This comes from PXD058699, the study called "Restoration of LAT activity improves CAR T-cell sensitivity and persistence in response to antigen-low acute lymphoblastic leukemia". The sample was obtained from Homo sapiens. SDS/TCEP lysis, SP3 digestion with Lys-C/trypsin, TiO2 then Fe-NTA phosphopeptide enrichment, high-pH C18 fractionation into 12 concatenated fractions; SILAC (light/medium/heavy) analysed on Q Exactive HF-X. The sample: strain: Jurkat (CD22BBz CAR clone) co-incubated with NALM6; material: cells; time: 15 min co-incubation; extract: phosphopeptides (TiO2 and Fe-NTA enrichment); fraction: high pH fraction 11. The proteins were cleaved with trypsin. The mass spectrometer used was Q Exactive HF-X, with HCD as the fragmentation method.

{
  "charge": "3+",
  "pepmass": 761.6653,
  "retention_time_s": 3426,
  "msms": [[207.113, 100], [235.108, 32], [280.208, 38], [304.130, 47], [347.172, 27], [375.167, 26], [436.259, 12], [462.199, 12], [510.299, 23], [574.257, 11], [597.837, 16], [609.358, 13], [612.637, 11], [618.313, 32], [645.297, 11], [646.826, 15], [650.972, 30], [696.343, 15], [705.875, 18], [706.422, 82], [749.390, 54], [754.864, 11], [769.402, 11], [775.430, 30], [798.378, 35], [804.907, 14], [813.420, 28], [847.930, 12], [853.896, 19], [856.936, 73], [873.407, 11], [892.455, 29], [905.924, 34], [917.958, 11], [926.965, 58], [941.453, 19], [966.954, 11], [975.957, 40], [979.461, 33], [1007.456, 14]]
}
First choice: SFS[Phospho]ASQSTDR[Label:13C(6)]EGAS[Phospho]PVTEVR[Label:13C(6)], 0.98
Modified residues: phosphorylation on S3, a heavy SILAC label on R10, phosphorylation on S14 and a heavy SILAC label on R20
Formula: C74[13C]12H141N27O41P2
Mass error: +3.7 ppm
Intensity explained: 65%
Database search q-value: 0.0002
Species: Homo sapiens
Observed mass: 2281.974 Da
Order not fixed by the main ion series: S1-F2, S3-A4, S5-Q6, T8-D9, R10-S14, P15-V16, T17-E18, V19-R20
Interpreted peaks:
a2: 207.113
b2: 235.108
y2: 280.208
b3-H3PO4: 304.130
b4-H3PO4: 375.167
b5-H3PO4: 462.199
y4: 510.299
y11-H3PO4^2+: 597.837
y11^2+: 646.826
y13-H3PO4^2+: 705.875
y6: 706.422
y14-H3PO4^2+: 749.390
y13^2+: 754.864
y14^2+: 798.378
y15-H3PO4^2+: 813.420
y15-NH3^2+: 853.896
y16-H3PO4^2+: 856.936
y17-H3PO4^2+: 892.455
y16^2+: 905.924
y18-H3PO4^2+: 975.957